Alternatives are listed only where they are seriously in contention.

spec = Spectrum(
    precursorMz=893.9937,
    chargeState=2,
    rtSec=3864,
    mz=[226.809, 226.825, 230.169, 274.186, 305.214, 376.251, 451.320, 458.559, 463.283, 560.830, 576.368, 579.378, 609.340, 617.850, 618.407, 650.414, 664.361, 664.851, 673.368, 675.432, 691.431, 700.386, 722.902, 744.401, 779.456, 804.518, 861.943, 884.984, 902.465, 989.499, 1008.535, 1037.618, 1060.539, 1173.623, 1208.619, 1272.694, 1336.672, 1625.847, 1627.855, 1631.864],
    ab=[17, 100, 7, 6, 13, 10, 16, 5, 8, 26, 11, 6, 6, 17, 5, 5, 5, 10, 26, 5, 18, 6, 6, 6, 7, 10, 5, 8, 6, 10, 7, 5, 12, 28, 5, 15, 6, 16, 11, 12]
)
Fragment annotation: 451.32 -> y_1 | 579.38 -> y_2 | 650.41 -> y_3 | 779.46 -> y_4 | 376.25 -> b_1 | 463.28 -> b_2 | 576.37 -> b_3 | 675.43 -> b_4 | 1008.54 -> b_6 | 1208.62 -> b_8 | 1336.67 -> b_9 | 884.98 -> precursor-H2O++ | 305.21 -> whole tag
Best candidate: [TMTpro]-ASLVW[Dioxidation]DEAQK[TMTpro]
P(correct): 0.90
Next best: none
Elemental formula: C67[13C]14H129N15[15N]4O25 | Monoisotopic mass: 1785.9758 Da | Mass error: -1.7 ppm | Explained intensity: 21% | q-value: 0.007 | Measured neutral mass: 1785.973 Da

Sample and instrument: Digestion protease: trypsin. MS/MS acquired on Orbitrap Fusion Lumos.